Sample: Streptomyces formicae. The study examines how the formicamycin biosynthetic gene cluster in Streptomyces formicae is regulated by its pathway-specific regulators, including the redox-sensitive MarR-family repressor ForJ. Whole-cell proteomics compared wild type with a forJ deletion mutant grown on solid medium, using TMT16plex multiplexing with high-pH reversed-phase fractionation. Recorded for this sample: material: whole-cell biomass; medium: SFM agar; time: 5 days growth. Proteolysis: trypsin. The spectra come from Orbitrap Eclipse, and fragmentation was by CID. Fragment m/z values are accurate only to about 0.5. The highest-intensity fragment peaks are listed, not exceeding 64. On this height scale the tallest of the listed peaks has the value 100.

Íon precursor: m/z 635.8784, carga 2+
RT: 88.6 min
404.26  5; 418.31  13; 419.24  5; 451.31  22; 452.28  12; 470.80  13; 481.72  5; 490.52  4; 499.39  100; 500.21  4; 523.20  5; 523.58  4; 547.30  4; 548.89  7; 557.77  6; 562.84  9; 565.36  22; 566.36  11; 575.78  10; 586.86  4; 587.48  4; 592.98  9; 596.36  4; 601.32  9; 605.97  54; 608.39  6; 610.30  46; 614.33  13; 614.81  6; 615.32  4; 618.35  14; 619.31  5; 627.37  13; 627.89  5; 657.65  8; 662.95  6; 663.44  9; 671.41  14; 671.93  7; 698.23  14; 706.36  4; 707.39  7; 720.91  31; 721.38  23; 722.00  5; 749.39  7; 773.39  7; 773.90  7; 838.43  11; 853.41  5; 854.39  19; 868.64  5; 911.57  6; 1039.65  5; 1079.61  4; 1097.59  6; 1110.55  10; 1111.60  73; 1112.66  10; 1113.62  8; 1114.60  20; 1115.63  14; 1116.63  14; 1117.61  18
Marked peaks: y6 at 706.36, y7 at 853.41, b1 at 418.31, b2 at 565.36, b2-H2O at 547.30, b1 M+1 at 419.24, b2 M+1 at 566.36
Best hit: [+304.2071]-LFPFTSVR
Estimated confidence: fairly high
Modifications: a TMTpro tag on the N-terminus; Elemental formula: C55[13C]7H96N12[15N]2O14; Calculated mass: 1269.7406 Da; Error: +1.3 ppm; Cleavages seen: 2 of 7; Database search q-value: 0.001; From protein: Uncharacterized protein (KY5_0715, A0A291Q2H9); Position in protein: 425-432; Protein's organism: Streptomyces formicae; Order not fixed by the main ion series: P3-R8